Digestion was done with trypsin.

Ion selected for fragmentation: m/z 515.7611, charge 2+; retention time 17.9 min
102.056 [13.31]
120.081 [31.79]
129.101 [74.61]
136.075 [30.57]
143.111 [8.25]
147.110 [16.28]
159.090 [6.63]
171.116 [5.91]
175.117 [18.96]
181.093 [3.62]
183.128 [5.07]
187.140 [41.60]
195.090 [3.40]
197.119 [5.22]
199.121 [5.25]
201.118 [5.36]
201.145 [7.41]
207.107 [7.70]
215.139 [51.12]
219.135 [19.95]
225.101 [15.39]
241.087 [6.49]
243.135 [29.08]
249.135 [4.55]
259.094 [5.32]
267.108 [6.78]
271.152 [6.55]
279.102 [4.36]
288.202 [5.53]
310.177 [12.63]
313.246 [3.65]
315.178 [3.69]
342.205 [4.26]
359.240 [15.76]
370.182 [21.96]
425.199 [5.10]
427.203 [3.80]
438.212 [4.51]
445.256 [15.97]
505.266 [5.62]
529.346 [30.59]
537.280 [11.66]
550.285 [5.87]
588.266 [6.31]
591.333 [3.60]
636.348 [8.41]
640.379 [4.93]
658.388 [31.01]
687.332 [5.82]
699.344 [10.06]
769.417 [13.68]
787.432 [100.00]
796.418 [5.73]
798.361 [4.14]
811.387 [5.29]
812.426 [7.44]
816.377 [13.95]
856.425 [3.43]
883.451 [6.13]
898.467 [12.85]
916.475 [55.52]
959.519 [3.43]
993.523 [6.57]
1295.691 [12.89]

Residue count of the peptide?
It has 8 residues.

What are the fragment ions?
147.110 = y1 +K; 310.177 = y2 +Y; 425.199 = y3 +D; 588.266 = y4 +Y; 687.332 = y5 +V; 816.377 = y6 +E; 215.139 = b2 +TL; 129.101 = y1-H2O; 798.361 = y6-H2O; 102.056 = immonium E; 136.075 = immonium Y

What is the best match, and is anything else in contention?
TLEVYDYK
Chance of being right: 0.90

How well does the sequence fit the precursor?
m/z calculated: 515.7582. Resulting error: +5.6 ppm.

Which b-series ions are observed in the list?
b2.

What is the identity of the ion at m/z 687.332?
The peak at m/z 687.332 comes from y5, that is, the last 5 residues (VYDYK), charge 1+.

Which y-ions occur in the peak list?
y1, y2, y3, y4, y5 and y6.